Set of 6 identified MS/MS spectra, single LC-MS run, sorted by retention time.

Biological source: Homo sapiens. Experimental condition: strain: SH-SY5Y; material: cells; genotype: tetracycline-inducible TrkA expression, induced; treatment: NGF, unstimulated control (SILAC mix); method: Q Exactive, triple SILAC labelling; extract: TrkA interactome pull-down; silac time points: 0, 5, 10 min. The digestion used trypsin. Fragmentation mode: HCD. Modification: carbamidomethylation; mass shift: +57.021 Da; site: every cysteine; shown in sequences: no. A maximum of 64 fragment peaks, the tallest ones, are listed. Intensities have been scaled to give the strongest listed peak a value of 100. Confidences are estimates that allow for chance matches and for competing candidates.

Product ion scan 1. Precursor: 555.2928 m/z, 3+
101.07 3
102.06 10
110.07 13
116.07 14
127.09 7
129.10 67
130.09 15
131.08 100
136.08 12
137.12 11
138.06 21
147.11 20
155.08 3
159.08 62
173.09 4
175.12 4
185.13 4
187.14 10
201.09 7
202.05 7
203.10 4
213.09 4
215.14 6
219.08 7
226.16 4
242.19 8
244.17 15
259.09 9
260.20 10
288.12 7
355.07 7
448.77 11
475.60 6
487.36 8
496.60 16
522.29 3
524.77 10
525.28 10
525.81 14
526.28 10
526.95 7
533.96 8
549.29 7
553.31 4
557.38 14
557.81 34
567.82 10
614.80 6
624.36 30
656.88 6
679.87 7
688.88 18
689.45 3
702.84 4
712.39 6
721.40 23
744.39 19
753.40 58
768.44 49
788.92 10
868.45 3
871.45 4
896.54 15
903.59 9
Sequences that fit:
* SAEELKEM[+15.9949]QDKVIK (almost certain, 99%)
Assignments:
mz,ion
101.07,imm Q
102.06,imm E
129.10,y1-H2O
130.09,y1-NH3
131.08,a2
147.11,y1
159.08,b2
173.09,int AE-CO
201.09,int AE
242.19,y2-H2O
259.09,int EE
260.20,y2
288.12,b3
487.36,y4
526.28,y13+++
533.96,parent-CH4SO+++
549.29,parent-H2O+++
567.82,y9++
624.36,y10++
656.88,y11-CH4SO++
679.87,y11-H2O++
688.88,y11++
702.84,b12++
721.40,y12-CH4SO++
744.39,y12-H2O++
753.40,y12++
788.92,y13++

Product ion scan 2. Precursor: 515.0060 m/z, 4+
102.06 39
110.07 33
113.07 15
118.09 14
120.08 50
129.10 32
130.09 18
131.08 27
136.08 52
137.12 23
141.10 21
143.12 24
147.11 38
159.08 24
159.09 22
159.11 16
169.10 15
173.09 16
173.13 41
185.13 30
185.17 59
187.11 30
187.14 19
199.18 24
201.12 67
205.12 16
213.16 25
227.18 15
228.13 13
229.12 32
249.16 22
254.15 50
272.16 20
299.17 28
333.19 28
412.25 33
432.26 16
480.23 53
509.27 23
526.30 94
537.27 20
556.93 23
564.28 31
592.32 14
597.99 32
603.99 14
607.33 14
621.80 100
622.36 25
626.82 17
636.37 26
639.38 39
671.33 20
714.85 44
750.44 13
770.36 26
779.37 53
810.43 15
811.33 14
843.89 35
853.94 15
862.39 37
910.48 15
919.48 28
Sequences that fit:
* GTIVEESVN[+0.9840]GHRTEDVWK (almost certain, 99%)
Assignments:
mz,ion
102.06,imm E
110.07,imm H
129.10,y1-H2O
130.09,y1-NH3
131.08,a2
147.11,y1
159.08,b2
159.09,imm W
254.15,b3-H2O
272.16,b3
333.19,y2
432.26,y3
564.28,y9++
621.80,y10++
671.33,y11++
714.85,y12++
770.36,y13-H2O++
779.37,y13++
843.89,y14++

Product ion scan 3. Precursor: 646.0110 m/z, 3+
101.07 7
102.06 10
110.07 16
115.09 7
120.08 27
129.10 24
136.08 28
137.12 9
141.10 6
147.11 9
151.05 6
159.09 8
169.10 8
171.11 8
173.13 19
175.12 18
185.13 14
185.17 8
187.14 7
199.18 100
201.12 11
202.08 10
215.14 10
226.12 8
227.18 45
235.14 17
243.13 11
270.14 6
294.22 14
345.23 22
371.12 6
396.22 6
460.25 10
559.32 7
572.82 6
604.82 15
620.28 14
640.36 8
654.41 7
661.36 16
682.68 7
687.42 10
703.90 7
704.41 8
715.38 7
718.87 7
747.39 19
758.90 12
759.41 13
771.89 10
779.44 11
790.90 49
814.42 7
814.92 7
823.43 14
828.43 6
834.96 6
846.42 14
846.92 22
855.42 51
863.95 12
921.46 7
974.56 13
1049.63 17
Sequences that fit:
* LLESGDLSM[+15.9949]SSIKVDGIR (almost certain, 99%)
Assignments:
mz,ion
102.06,imm E
171.11,int GI
173.13,int LS-CO
175.12,y1
199.18,a2
201.12,int LS
215.14,int LE-CO
227.18,b2
243.13,int LE
345.23,y3
460.25,y4
559.32,y5
572.82,y11-CH4SO++
604.82,y11++
661.36,y12++
687.42,y6
718.87,y13++
747.39,y14++
758.90,y15-CH4SO++
759.41,y15-CH4SO++ isotope
790.90,y15++
823.43,y16-CH4SO++
846.42,y16-H2O++
846.92,y16-NH3++
855.42,y16++
974.56,y9

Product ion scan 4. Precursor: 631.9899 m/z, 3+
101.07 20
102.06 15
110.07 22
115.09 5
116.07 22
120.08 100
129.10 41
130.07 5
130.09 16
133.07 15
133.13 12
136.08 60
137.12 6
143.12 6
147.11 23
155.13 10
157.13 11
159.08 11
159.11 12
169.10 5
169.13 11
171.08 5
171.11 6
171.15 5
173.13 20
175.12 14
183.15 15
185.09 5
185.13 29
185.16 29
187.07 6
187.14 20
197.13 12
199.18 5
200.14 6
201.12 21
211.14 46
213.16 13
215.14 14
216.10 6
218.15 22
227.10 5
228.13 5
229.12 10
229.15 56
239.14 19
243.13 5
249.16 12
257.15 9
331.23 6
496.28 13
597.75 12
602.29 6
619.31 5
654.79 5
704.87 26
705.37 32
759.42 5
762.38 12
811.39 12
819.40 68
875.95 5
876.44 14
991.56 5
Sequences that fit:
* [+42.0106]-TLNDMRQEYEQLIAK (almost certain, 99%)
Assignments:
mz,ion
101.07,imm Q
102.06,imm E
116.07,a1
129.10,y1-H2O
130.09,y1-NH3
136.08,imm Y
147.11,y1
200.14,y2-H2O
201.12,y2-NH3
218.15,y2
229.15,a2
239.14,b2-H2O
257.15,b2
331.23,y3
704.87,y11++
705.37,y11++ isotope
762.38,y12++
819.40,y13++
875.95,y14++

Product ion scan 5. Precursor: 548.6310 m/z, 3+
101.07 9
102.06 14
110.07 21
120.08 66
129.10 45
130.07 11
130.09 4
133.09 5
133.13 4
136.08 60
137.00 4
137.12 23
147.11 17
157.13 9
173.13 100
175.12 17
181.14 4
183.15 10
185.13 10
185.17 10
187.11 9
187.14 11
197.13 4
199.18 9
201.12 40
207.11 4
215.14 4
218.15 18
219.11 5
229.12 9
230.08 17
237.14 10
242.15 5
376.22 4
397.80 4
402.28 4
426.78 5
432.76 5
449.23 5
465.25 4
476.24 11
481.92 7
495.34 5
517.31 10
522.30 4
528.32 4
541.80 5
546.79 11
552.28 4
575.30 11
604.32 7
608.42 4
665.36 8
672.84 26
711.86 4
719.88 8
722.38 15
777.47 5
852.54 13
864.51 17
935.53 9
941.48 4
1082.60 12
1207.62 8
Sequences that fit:
* SLVHDLFQ[+0.9840]KVEEAK (almost certain, 99%)
Assignments:
mz,ion
102.06,imm E
110.07,imm H
120.08,imm F
129.10,y1-H2O
130.09,y1-NH3
147.11,y1
173.13,a2
201.12,b2
218.15,y2
229.12,int DL
237.14,int VH
465.25,int LVHD
476.24,y4
481.92,y12+++
546.79,y9++
552.28,b5
575.30,y5
604.32,y10++
665.36,b6
672.84,y11++
722.38,y12++
941.48,b8
1207.62,y10

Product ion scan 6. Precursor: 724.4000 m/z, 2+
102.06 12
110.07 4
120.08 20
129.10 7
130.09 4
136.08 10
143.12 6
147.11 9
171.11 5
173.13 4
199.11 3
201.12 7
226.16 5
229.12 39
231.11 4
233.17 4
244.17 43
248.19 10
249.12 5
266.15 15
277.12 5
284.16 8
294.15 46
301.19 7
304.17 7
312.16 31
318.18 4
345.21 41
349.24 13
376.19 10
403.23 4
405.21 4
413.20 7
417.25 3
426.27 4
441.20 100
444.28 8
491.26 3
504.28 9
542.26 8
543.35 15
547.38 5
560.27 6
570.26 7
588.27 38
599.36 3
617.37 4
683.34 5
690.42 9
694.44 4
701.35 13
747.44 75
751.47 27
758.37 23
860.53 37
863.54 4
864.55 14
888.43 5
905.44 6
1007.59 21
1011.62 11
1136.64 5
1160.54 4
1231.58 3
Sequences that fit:
* [-17.0265]-QTVEFLGFVVTPK (almost certain, 99%)
Assignments:
mz,ion
102.06,imm E
120.08,imm F
129.10,y1-H2O
130.09,y1-NH3
143.12,int LG-CO
147.11,y1
171.11,int LG
173.13,int TV-CO
199.11,int TP
201.12,int TV
226.16,y2-H2O
229.12,int VE
244.17,y2
249.12,int EF-CO
277.12,int EF
284.16,a3
294.15,b3-H2O
304.17,int GFV
312.16,b3
318.18,int FLG
345.21,y3
376.19,int VEF
403.23,int GFVV
413.20,a4
417.25,int LGFV
426.27,y4-H2O
441.20,b4
444.28,y4
543.35,y5
560.27,a5
570.26,b5-H2O
588.27,b5
683.34,b6-H2O
690.42,y6
701.35,b6
747.44,y7
758.37,b7
860.53,y8
905.44,b8
1007.59,y9
1136.64,y10